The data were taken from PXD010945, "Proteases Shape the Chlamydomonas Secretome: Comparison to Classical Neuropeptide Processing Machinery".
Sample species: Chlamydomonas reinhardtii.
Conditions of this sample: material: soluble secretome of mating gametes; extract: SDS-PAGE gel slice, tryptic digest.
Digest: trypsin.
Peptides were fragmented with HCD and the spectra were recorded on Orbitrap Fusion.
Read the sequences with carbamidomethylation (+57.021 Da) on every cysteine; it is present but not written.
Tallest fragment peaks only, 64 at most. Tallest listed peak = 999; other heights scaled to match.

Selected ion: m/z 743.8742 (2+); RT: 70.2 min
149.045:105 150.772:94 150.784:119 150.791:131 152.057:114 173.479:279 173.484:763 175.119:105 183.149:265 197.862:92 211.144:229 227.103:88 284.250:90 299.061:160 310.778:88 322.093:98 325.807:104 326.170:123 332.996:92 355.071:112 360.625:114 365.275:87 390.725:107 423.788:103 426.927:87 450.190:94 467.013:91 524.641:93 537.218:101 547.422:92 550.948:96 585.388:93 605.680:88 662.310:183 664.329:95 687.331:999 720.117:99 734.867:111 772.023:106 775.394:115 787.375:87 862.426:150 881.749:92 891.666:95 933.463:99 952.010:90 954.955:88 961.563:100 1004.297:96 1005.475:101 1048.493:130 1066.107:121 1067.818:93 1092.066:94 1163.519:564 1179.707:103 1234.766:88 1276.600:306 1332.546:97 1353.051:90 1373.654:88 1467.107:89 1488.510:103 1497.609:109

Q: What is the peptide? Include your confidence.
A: IPLDDASLTDEAAR
Probability correct: 0.99

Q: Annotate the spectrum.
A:
  175.119 y(1)
  183.149 a(2)
  211.144 b(2)
  326.170 internal PLD
  662.310 y(6)
  687.331 y(13)++
  734.867 parent-H2O++
  775.394 y(7)
  862.426 y(8)
  933.463 y(9)
  1048.493 y(10)
  1163.519 y(11)
  1276.600 y(12)
  1373.654 y(13)

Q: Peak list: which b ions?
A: b2.